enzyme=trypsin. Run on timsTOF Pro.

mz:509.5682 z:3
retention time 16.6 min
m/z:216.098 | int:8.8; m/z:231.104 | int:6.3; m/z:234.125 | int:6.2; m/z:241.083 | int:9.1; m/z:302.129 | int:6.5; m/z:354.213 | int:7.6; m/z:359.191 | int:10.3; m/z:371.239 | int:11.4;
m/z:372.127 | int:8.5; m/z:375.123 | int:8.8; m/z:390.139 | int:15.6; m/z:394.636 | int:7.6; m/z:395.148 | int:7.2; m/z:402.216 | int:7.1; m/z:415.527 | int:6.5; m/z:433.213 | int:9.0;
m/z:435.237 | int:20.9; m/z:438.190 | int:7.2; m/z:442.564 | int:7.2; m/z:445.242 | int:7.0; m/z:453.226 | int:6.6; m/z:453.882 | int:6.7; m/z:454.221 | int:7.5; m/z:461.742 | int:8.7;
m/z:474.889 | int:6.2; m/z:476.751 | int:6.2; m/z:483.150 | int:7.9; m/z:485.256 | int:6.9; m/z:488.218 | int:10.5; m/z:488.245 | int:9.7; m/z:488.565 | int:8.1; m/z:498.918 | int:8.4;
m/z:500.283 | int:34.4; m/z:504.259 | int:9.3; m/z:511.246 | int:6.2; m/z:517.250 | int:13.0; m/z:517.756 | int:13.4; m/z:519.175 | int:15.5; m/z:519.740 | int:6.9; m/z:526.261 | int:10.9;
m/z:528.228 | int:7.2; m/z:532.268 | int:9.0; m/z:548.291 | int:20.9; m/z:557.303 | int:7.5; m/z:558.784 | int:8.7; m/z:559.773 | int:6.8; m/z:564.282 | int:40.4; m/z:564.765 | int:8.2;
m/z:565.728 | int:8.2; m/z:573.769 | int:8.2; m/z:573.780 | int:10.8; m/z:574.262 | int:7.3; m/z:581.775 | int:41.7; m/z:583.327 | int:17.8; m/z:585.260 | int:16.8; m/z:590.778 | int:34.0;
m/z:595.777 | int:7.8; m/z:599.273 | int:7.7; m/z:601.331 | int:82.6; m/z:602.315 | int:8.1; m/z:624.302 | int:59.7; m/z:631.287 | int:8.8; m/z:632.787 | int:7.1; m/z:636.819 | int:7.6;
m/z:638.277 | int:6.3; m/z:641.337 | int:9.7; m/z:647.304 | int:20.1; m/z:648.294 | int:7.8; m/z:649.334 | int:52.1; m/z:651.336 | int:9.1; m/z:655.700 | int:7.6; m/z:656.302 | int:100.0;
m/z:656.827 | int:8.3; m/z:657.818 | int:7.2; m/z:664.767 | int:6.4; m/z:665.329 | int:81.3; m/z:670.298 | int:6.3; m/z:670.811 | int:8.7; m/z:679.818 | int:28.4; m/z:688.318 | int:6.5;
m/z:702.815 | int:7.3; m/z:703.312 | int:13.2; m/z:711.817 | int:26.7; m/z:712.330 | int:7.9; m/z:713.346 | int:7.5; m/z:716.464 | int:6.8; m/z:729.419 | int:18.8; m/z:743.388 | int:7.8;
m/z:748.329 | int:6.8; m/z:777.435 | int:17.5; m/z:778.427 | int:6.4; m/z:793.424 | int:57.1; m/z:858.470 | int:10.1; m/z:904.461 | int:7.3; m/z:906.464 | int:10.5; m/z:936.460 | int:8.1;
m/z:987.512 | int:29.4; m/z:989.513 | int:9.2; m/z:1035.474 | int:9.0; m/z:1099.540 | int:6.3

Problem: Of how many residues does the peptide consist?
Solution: Number of residues: 12.

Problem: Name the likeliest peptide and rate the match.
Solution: SQMEEEKTEM[Oxidation]IR, probability 0.99

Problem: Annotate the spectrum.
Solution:
- b2, 216.098
- internal EKT, 359.191
- y3-CH4SO, 371.239
- y3, 435.237
- y7-NH3^2+, 453.226
- y7^2+, 461.742
- y4-CH4SO, 500.283
- y8-H2O^2+, 517.250
- y8-H2O^2+ 13C, 517.756
- internal MEEE, 519.175
- y8^2+, 526.261
- y9-CH4SO^2+, 558.784
- y4, 564.282
- y9-H2O^2+, 581.775
- y9^2+, 590.778
- y5-CH4SO, 601.331
- y10-CH4SO^2+, 624.302
- y10-H2O^2+, 647.304
- y5-NH3, 648.294
- y10^2+, 656.302
- y5, 665.329
- y11-NH3^2+, 711.817
- y6, 793.424
- y7-CH4SO, 858.470
- y7-H2O, 904.461
- y8-CH4SO, 987.512

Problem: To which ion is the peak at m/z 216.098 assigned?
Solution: Ion: b2. m/z: 216.098. Corresponds to the first 2 residues (SQ), charge 1+.

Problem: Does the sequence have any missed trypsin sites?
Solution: 1, namely after K7.